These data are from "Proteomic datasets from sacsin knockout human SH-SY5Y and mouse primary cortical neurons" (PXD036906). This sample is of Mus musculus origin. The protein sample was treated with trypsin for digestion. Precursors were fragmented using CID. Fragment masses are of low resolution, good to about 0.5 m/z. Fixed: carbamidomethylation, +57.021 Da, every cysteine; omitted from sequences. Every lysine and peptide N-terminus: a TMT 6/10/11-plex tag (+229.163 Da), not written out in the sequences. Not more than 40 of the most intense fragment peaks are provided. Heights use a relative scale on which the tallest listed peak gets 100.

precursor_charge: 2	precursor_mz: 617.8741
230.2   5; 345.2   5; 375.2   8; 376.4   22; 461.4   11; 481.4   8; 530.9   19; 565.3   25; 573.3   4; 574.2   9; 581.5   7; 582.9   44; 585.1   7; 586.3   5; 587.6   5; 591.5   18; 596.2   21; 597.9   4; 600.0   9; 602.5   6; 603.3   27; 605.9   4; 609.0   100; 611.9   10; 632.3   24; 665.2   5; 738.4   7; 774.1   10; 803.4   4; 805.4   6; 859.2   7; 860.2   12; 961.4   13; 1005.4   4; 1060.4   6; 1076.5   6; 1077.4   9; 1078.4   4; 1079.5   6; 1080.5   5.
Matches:
1. SLSDNLK (prob. 60%)
2. LSSDVQK (prob. 15%)
Neutral mass: 1233.734 Da
Labelled peaks under the best match: 376.4: y1, 586.3: y3-NH3, 603.3: y3, 609.0: prec-H2O++, 632.3: b4, 805.4: y5